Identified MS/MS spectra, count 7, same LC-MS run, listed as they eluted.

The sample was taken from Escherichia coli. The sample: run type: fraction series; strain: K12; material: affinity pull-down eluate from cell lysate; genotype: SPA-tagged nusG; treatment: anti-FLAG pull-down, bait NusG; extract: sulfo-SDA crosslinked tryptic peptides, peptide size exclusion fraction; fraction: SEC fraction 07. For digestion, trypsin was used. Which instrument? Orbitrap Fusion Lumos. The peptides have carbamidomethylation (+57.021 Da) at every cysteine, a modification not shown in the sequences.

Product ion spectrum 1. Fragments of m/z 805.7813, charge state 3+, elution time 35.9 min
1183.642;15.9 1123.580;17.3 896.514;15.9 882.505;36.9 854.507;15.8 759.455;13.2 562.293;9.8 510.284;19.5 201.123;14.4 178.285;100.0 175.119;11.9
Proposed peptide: LIARDEALHLTGTQHMLNLLR [0.90]
Mods: none; Chemical formula: C105H179N33O30S; Precursor mass error: +0.2 ppm; Explained intensity: 42%; From protein: Ribonucleoside-diphosphate reductase 1 subunit beta (nrdB, P69925); Protein's organism: Escherichia coli
Labelled peaks:
175.119 → y1
759.455 → y6
896.514 → y7
882.505 → b8
510.284 → b9^2
854.507 → a8

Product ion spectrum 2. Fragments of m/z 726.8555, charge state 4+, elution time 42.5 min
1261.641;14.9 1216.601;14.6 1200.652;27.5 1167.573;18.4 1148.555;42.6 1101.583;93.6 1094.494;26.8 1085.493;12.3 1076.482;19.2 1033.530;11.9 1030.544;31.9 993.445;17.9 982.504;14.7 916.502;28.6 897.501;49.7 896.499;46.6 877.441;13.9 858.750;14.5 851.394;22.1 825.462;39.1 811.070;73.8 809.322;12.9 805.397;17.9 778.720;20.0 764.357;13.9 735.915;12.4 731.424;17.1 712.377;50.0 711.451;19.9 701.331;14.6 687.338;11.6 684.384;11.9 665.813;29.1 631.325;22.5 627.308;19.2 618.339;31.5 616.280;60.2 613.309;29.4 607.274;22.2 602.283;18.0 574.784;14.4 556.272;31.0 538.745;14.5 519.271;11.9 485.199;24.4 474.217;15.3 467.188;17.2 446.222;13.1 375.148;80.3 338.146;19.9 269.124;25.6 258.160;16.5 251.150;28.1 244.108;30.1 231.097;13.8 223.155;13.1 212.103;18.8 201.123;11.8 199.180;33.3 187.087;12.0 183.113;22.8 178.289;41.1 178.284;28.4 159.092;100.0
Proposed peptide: MGWVPPMGSHSDALTHVANGQIVICAR [0.90]
Mods: only the fixed ones; Chemical formula: C125H198N38O36S3; Precursor mass error: -2.2 ppm; Explained intensity: 33%; From protein: Recombination-associated protein RdgC (rdgC, Q8XEA1); Protein's organism: Escherichia coli
Labelled peaks:
519.271 → y4
618.339 → y5
731.424 → y6
916.502 → y8
1030.544 → y9
1101.583 → y10
1200.652 → y11
1167.573 → y22^2
778.720 → y22^3
811.070 → y23^3
375.148 → b3
474.217 → b4
446.222 → a4
159.092 → immonium W

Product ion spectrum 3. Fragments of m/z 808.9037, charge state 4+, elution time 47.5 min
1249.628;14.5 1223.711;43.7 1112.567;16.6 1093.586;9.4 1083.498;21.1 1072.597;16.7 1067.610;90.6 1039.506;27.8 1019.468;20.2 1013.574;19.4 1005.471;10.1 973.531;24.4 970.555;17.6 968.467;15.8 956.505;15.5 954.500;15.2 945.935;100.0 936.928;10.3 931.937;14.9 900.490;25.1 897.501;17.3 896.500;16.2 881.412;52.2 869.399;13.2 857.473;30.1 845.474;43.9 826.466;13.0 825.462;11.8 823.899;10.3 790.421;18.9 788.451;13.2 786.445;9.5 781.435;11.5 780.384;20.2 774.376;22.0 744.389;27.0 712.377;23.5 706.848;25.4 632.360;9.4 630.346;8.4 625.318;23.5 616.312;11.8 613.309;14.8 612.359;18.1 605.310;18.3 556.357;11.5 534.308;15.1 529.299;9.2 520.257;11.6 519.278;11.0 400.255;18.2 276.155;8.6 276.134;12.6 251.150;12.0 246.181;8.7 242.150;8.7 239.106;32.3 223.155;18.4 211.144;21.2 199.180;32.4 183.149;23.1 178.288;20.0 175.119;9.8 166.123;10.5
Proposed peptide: RLIQEQADASHYFSDEFQPLLNTEGPVK [0.99]
Mods: none; Chemical formula: C144H218N38O47; Precursor mass error: +0.6 ppm; Explained intensity: 48%; From protein: Ribosome rescue factor SmrB (smrB, P0A8B2); Protein's organism: Escherichia coli
Labelled peaks:
246.181 → y2
400.255 → y4
529.299 → y5
630.346 → y6
744.389 → y7
857.473 → y8
970.555 → y9
1067.610 → y10
534.308 → y10^2
954.500 → b8
1112.567 → b10
1249.628 → b11
625.318 → b11^2
706.848 → b12^2
780.384 → b13^2
823.899 → b14^2
881.412 → b15^2
945.935 → b16^2
1019.468 → b17^2
1083.498 → b18^2
616.312 → b11-H2O^2
936.928 → b16-H2O^2
183.149 → internal PL-CO
211.144 → internal PL
242.150 → internal IQ
276.134 → internal FQ

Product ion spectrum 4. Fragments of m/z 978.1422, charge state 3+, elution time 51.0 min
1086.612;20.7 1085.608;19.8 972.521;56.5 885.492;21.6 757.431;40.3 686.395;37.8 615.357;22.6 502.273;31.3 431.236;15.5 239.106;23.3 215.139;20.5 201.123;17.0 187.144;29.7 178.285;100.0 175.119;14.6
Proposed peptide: TLLM[+15.9949]DEQDHGYALTGDALSQAAIAAANR [0.90]
Mods: oxidation on M4; Chemical formula: C123H198N36O45S; Precursor mass error: +0.5 ppm; Explained intensity: 74%; From protein: Cytidine deaminase (cdd, Q8X648); Protein's organism: Escherichia coli
Labelled peaks:
175.119 → y1
431.236 → y4
502.273 → y5
615.357 → y6
686.395 → y7
757.431 → y8
885.492 → y9
972.521 → y10
1085.608 → y11
215.139 → b2
187.144 → a2
201.123 → internal LS
1086.612 → y11 isotope

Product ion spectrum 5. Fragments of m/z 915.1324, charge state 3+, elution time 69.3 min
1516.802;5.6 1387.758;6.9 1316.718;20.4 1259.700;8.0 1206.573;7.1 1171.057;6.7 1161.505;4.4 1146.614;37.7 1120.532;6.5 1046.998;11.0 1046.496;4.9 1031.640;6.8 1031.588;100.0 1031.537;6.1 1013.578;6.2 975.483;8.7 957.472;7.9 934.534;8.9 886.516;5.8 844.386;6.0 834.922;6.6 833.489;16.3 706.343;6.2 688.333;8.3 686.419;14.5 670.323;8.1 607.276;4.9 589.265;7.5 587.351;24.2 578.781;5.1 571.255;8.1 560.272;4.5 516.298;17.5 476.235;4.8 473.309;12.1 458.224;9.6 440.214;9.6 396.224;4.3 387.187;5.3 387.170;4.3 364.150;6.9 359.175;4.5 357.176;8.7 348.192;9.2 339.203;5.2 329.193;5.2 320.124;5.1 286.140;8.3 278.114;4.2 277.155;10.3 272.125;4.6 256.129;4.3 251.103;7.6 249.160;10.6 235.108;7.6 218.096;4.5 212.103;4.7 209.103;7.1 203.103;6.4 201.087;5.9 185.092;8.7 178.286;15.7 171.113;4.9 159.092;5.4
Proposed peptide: TTTTAMVSSIYAEAGLDPTFVNGGLVK [0.99]
Mods: none; Chemical formula: C121H195N29O41S; Precursor mass error: -1.2 ppm; Explained intensity: 68%; From protein: UDP-N-acetylmuramate--L-alanine ligase (murC, P65471); Protein's organism: Escherichia coli
Labelled peaks:
473.309 → y5
587.351 → y6
686.419 → y7
833.489 → y8
934.534 → y9
1031.588 → y10
516.298 → y10^2
1146.614 → y11
1259.700 → y12
1316.718 → y13
1387.758 → y14
1516.802 → y15
203.103 → b2
476.235 → b5
607.276 → b6
706.343 → b7
1013.578 → y10-H2O
185.092 → b2-H2O
286.140 → b3-H2O
387.187 → b4-H2O
458.224 → b5-H2O
589.265 → b6-H2O
688.333 → b7-H2O
975.483 → b10-H2O
171.113 → internal GL
201.087 → internal AE
235.108 → internal YA
249.160 → internal IY-CO
272.125 → internal AEA
277.155 → internal IY
348.192 → internal IYA
357.176 → internal AGLD
364.150 → internal YAE

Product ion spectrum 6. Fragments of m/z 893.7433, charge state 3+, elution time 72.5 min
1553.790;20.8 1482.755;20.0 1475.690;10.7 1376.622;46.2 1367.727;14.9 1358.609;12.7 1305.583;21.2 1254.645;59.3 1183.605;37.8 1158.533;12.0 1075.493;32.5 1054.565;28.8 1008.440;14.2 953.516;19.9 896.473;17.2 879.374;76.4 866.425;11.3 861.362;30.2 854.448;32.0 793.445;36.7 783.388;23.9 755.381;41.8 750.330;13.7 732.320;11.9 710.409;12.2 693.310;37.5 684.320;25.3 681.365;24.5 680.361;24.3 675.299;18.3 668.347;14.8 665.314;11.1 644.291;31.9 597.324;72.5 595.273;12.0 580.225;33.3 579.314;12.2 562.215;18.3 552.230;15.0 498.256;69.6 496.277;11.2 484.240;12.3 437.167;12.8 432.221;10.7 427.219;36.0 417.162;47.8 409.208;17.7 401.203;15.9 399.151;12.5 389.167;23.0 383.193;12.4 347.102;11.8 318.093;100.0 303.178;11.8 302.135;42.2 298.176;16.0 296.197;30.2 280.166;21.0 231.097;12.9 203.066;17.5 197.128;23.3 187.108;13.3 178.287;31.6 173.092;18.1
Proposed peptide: SDDVADCLSYADIAETVVSHVEGAR [0.99]
Mods: only the fixed ones; Chemical formula: C111H175N31O44S; Precursor mass error: -1.8 ppm; Explained intensity: 36%; From protein: Dihydroneopterin aldolase (folB, P0AC16); Protein's organism: Escherichia coli
Labelled peaks:
303.178 → y3
432.221 → y4
668.347 → y6
755.381 → y7
854.448 → y8
953.516 → y9
1054.565 → y10
1183.605 → y11
1254.645 → y12
1367.727 → y13
1482.755 → y14
1553.790 → y15
203.066 → b2
318.093 → b3
417.162 → b4
399.151 → b4-H2O
389.167 → a4
302.135 → internal AET
347.102 → internal ADC
401.203 → internal AETV
437.167 → internal SYAD

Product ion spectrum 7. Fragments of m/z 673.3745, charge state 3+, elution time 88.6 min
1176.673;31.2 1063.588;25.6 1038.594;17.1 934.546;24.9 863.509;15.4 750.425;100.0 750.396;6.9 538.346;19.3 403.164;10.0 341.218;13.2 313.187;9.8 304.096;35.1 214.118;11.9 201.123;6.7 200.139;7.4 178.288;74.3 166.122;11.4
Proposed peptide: DGMVVNLLLEAIPDLHLR [0.90]
Mods: none; Chemical formula: C90H152N24O26S; Precursor mass error: -0.7 ppm; Explained intensity: 71%; From protein: o-succinylbenzoate synthase (menC, P58484); Protein's organism: Escherichia coli
Labelled peaks:
538.346 → y4
750.425 → y6
863.509 → y7
934.546 → y8
1063.588 → y9
1176.673 → y10
304.096 → b3
403.164 → b4
214.118 → internal VN
313.187 → internal VVN
341.218 → internal NLL